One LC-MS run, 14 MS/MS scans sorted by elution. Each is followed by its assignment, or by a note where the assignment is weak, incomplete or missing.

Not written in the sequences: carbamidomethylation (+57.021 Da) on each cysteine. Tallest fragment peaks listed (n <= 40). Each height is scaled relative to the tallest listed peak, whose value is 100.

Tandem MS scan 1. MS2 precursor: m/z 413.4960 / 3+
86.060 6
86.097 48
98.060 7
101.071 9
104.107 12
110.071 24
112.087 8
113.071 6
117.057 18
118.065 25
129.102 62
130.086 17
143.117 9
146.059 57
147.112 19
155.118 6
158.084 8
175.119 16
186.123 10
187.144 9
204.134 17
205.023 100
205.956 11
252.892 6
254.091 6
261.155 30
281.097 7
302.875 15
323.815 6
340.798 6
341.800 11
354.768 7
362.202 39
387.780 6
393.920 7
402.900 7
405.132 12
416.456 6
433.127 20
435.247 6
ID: none found

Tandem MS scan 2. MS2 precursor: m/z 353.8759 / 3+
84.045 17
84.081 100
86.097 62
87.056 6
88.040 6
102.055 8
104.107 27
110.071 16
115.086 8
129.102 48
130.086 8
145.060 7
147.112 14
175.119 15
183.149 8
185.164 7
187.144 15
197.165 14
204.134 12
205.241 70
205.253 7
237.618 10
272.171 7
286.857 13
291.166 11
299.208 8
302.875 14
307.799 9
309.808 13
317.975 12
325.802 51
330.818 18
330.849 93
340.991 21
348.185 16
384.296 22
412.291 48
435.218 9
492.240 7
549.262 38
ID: KVAIVGGSGSGK [99%]
Modifications: none
Chemical formula: C45H82N14O15
Monoisotopic mass: 1058.6084 Da
Error: -2.4 ppm
Backbone bonds with an ion: 9 of 11
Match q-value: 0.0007
Protein's organism: Mus musculus
Fragment annotation: 147.112 y1 +K; 204.134 y2 +G; 291.166 y3 +S; 348.185 y4 +G; 435.218 y5 +S; 492.240 y6 +G; 549.262 y7 +G; 299.208 b3 +KVA; 412.291 b4 +I; 129.102 y1-H2O; 130.086 y1-NH3; 237.618 y6-H2O²⁺; 384.296 a4; 84.081 immonium K-NH3; 86.097 immonium L/I

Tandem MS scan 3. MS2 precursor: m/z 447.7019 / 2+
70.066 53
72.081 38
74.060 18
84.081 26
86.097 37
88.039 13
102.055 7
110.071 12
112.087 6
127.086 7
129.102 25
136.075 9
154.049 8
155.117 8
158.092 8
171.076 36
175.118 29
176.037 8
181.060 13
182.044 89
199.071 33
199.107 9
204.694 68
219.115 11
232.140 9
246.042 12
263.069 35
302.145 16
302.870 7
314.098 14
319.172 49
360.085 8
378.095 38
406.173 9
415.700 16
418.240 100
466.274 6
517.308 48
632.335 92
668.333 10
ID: DM[Oxidation]DVVSGR [99%]
Modifications: oxidation on M2
Chemical formula: C34H59N11O15S
Monoisotopic mass: 893.3913 Da
Error: -2.3 ppm
Backbone bonds with an ion: 6 of 7
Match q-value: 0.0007
Protein's organism: Mus musculus
Fragment annotation: 175.118 y1 +R; 232.140 y2 +G; 319.172 y3 +S; 418.240 y4 +V; 517.308 y5 +V; 632.335 y6 +D; 263.069 b2 +DM[Oxidation]; 378.095 b3 +D; 158.092 y1-NH3; 302.145 y3-NH3; 199.071 b2-CH4SO; 314.098 b3-CH4SO; 360.085 b3-H2O; 88.039 a1; 415.700 precursor-CH4SO²⁺; 72.081 immonium V; 112.087 immonium R-NH3

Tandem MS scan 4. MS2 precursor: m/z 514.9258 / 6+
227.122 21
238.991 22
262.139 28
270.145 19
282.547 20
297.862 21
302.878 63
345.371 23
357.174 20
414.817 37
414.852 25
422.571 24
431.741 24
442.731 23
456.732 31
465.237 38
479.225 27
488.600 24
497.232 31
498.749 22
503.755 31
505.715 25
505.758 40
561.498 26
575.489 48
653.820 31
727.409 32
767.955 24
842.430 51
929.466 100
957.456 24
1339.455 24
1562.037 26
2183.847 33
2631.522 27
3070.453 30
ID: not identified

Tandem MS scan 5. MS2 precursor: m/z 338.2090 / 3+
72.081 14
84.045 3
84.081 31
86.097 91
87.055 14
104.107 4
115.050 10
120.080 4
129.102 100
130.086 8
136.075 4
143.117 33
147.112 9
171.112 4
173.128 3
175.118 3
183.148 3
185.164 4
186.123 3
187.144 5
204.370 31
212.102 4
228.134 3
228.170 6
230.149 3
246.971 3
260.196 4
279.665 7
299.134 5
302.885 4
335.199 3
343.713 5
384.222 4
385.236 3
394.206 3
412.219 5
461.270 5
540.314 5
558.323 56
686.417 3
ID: GGLVKPGGSLK [99%]
Modifications: none
Chemical formula: C45H81N13O13
Monoisotopic mass: 1011.6077 Da
Error: -2.5 ppm
Backbone bonds with an ion: 7 of 10
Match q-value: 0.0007
Fragment annotation: 147.112 y1 +K; 260.196 y2 +L; 461.270 y5 +GGS; 558.323 y6 +P; 279.665 y6²⁺; 686.417 y7 +K; 343.713 y7²⁺; 115.050 b2 +GG; 228.134 b3 +L; 129.102 y1-H2O; 130.086 y1-NH3; 540.314 y6-H2O; 335.199 y7-NH3²⁺; 87.055 a2; 143.117 internal-GL-CO; 171.112 internal-GL; 212.102 internal-PGG; 228.170 internal-VK; 299.134 internal-PGGS; 412.219 internal-PGGSL; 72.081 immonium V; 84.081 immonium K-NH3; 86.097 immonium L/I

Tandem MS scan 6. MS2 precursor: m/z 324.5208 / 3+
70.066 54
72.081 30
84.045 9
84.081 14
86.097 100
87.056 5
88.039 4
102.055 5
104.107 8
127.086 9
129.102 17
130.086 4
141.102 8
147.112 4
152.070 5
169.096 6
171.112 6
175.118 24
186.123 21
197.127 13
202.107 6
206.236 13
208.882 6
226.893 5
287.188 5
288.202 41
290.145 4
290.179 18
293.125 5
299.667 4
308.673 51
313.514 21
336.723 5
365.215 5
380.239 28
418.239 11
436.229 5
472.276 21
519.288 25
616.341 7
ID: ELLPTKDR [95%]
Modifications: none
Chemical formula: C42H74N12O14
Monoisotopic mass: 970.5447 Da
Error: -4.3 ppm
Backbone bonds with an ion: 6 of 7
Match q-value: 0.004
Fragment annotation: 175.118 y1 +R; 290.145 y2 +D; 418.239 y3 +K; 519.288 y4 +T; 616.341 y5 +P; 308.673 y5²⁺; 365.215 y6²⁺ +L; 299.667 y5-H2O²⁺; 102.055 a1; 70.066 immonium P; 84.045 immonium E-H2O; 84.081 immonium K-NH3; 86.097 immonium L/I; 88.039 immonium D

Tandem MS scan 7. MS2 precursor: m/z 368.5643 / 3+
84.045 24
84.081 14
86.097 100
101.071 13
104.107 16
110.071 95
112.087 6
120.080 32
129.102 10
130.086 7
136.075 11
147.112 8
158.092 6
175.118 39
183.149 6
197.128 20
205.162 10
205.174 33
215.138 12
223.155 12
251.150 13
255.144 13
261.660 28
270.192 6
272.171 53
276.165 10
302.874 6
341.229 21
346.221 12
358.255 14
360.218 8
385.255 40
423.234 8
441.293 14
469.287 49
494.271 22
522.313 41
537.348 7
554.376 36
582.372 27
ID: RLAQIHIPR [99%]
Modifications: none
Chemical formula: C49H86N18O11
Monoisotopic mass: 1102.6723 Da
Error: -1.2 ppm
Backbone bonds with an ion: 7 of 8
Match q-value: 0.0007
Protein's organism: Mus musculus
Fragment annotation: 175.118 y1 +R; 272.171 y2 +P; 385.255 y3 +I; 522.313 y4 +H; 261.660 y4²⁺; 270.192 b2 +RL; 341.229 b3 +A; 469.287 b4 +Q; 582.372 b5 +I; 360.218 b6²⁺ +H; 158.092 y1-NH3; 255.144 y2-NH3; 441.293 a4; 554.376 a5; 223.155 internal-IH-CO; 251.150 internal-IH; 84.045 immonium Q-NH3; 86.097 immonium L/I; 101.071 immonium Q; 110.071 immonium H; 112.087 immonium R-NH3

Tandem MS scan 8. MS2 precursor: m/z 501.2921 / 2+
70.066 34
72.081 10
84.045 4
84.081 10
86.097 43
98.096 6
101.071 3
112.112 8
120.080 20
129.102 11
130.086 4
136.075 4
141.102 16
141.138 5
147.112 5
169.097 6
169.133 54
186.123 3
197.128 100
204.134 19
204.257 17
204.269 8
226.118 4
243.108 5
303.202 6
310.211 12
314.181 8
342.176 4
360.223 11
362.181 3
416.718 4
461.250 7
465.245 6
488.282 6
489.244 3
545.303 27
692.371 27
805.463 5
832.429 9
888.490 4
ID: LVMLGAGGVGK [99%]
Modifications: none
Chemical formula: C44H80N12O12S
Monoisotopic mass: 1000.5739 Da
Error: -4.3 ppm
Backbone bonds with an ion: 7 of 10
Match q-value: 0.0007
Protein's organism: Mus musculus
Fragment annotation: 147.112 y1 +K; 204.134 y2 +G; 303.202 y3 +V; 360.223 y4 +G; 488.282 y6 +AG; 545.303 y7 +G; 888.490 y10 +VML; 129.102 y1-H2O; 130.086 y1-NH3; 186.123 y2-H2O; 243.108 internal-GAGG; 72.081 immonium V; 84.081 immonium K-NH3; 86.097 immonium L/I

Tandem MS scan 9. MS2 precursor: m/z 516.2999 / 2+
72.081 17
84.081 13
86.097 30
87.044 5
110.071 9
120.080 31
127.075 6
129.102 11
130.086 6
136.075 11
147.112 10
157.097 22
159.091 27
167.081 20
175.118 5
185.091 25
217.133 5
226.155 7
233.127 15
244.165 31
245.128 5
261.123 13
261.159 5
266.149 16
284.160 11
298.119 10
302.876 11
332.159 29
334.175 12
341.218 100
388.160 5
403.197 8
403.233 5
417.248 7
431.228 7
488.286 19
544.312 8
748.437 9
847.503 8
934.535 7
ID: PSVFIFPPK [90%]
Modifications: none
Chemical formula: C53H78N10O11
Monoisotopic mass: 1030.5852 Da
Error: +0.1 ppm
Backbone bonds with an ion: 8 of 8
Fragment annotation: 147.112 y1 +K; 244.165 y2 +P; 341.218 y3 +P; 488.286 y4 +F; 748.437 y6 +FI; 847.503 y7 +V; 934.535 y8 +S; 185.091 b2 +PS; 284.160 b3 +V; 431.228 b4 +F; 544.312 b5 +I; 129.102 y1-H2O; 130.086 y1-NH3; 226.155 y2-H2O; 167.081 b2-H2O; 266.149 b3-H2O; 157.097 a2; 403.233 a4; 217.133 internal-FP-CO; 245.128 internal-FP; 261.159 internal-FI; 334.175 internal-SVF; 72.081 immonium V; 84.081 immonium K-NH3; 86.097 immonium L/I; 120.080 immonium F

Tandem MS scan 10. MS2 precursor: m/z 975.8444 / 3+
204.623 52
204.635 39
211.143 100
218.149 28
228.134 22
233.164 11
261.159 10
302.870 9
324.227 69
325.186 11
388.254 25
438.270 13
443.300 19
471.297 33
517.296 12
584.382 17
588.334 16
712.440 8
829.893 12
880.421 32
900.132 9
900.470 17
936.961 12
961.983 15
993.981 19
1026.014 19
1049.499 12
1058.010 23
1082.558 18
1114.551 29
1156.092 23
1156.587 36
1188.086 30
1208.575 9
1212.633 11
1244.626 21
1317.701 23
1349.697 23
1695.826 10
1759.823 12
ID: NIPLLFLQNITGFM[Oxidation]VGRDYEAEGIAK [99%]
Modifications: oxidation on M14
Chemical formula: C133H209N33O39S
Monoisotopic mass: 2924.5106 Da
Error: +0.3 ppm
Backbone bonds with an ion: 14 of 25
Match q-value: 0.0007
Protein's organism: Mus musculus
Fragment annotation: 218.149 y2 +AK; 388.254 y4 +GI; 517.296 y5 +E; 588.334 y6 +A; 829.893 y15²⁺; 1759.823 y16 +T; 880.421 y16²⁺; 936.961 y17²⁺ +I; 993.981 y18²⁺ +N; 1058.010 y19²⁺ +Q; 1114.551 y20²⁺ +L; 1188.086 y21²⁺ +F; 1244.626 y22²⁺ +L; 1349.697 y24²⁺ +PL; 900.132 y24³⁺; 228.134 b2 +NI; 325.186 b3 +P; 438.270 b4 +L; 1695.826 y16-CH4SO; 961.983 y18-CH4SO²⁺; 1026.014 y19-CH4SO²⁺; 1049.499 y19-NH3²⁺; 1082.558 y20-CH4SO²⁺; 1156.092 y21-CH4SO²⁺; 1212.633 y22-CH4SO²⁺; 1317.701 y24-CH4SO²⁺; 324.227 internal-IPL; 471.297 internal-PLLF; 584.382 internal-PLLFL; 712.440 internal-PLLFLQ; 900.470 y24³⁺ iso1; 1156.587 y21-CH4SO²⁺ iso1

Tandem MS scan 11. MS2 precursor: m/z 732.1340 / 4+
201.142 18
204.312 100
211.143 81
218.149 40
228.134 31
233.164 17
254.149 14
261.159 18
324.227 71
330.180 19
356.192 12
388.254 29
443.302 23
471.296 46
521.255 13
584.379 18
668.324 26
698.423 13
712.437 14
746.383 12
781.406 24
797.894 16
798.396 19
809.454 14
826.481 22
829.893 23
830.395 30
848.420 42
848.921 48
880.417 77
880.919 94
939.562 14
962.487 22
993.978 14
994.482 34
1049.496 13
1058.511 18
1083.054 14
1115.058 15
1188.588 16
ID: NIPLLFLQNITGFM[Oxidation]VGRDYEAEGIAK [90%]
Modifications: oxidation on M14
Chemical formula: C133H209N33O39S
Monoisotopic mass: 2924.5106 Da
Error: -1.3 ppm
Backbone bonds with an ion: 7 of 25
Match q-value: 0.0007
Protein's organism: Mus musculus
Fragment annotation: 218.149 y2 +AK; 388.254 y4 +GI; 829.893 y15²⁺; 880.417 y16²⁺ +T; 993.978 y18²⁺ +NI; 228.134 b2 +NI; 698.423 b6; 939.562 b8 +LQ; 797.894 y15-CH4SO²⁺; 848.420 y16-CH4SO²⁺; 1049.496 y19-NH3²⁺; 324.227 internal-IPL; 356.192 internal-LQN; 471.296 internal-PLLF; 584.379 internal-PLLFL; 712.437 internal-PLLFLQ; 798.396 y15-CH4SO²⁺ iso1; 830.395 y15²⁺ iso1; 848.921 y16-CH4SO²⁺ iso1; 880.919 y16²⁺ iso1

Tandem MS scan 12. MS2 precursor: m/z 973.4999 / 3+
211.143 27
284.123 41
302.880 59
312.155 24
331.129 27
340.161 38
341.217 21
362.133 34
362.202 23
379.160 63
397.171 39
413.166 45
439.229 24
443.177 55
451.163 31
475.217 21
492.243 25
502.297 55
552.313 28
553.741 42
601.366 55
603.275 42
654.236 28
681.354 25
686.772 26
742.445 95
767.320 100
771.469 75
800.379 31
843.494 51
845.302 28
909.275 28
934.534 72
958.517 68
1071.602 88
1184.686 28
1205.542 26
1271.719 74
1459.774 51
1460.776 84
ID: FM[Oxidation]CAQLPNQVLESISIIDTPGILSGAK [90%]
Modifications: oxidation on M2
Chemical formula: C128H212N32O41S2
Monoisotopic mass: 2917.4929 Da
Error: -5.2 ppm
Backbone bonds with an ion: 10 of 26
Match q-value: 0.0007
Protein's organism: Mus musculus
Fragment annotation: 362.202 y4; 742.445 y8; 843.494 y9 +T; 958.517 y10 +D; 1071.602 y11 +I; 1184.686 y12 +I; 1271.719 y13 +S; 654.236 b5; 767.320 b6 +L; 1205.542 b10; 800.379 b7-CH4SO; 340.161 internal-PNQ; 341.217 internal-QVL; 439.229 internal-PNQV; 552.313 internal-PNQVL; 681.354 internal-PNQVLE

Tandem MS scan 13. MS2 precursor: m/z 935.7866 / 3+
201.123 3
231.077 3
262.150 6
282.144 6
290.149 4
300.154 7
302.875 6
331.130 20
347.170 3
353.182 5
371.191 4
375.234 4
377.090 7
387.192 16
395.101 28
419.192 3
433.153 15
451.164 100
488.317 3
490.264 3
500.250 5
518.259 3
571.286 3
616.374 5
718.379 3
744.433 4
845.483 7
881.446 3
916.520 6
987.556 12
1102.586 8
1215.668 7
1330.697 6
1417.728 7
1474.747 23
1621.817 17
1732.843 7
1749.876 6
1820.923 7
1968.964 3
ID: no confident match

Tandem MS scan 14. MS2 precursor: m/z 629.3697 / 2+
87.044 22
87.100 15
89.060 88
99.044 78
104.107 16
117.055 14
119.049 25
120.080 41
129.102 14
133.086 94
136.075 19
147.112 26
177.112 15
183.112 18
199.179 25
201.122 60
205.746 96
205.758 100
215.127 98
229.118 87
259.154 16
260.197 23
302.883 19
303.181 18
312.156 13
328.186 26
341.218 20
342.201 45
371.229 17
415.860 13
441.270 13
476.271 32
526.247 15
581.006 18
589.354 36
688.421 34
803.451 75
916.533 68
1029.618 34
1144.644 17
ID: LDILDVLSEIK [99%]
Modifications: none
Chemical formula: C57H100N12O19
Monoisotopic mass: 1256.7228 Da
Error: +1.7 ppm
Backbone bonds with an ion: 9 of 10
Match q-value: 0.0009
Protein's organism: Mus musculus
Fragment annotation: 147.112 y1 +K; 260.197 y2 +I; 476.271 y4 +SE; 589.354 y5 +L; 688.421 y6 +V; 803.451 y7 +D; 916.533 y8 +L; 1029.618 y9 +I; 1144.644 y10 +D; 229.118 b2 +LD; 342.201 b3 +I; 129.102 y1-H2O; 371.229 y3-H2O; 201.122 a2; 328.186 internal-LDV; 441.270 internal-ILDV

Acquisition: Derived from Mus musculus. Co-immunoprecipitation proteomics from mouse hearts to examine interaction partners of BCKDH complex component DBT and of MCCA in wild type versus mitolnc-deficient mice. Specific antibody pull-downs are compared with IgG control pull-downs, with three biological replicates per group, each analysed as several runs. Sample details: treatment: anti-MCCA antibody pull-down. Proteins were subjected to digestion with trypsin. Acquired on Q Exactive with HCD.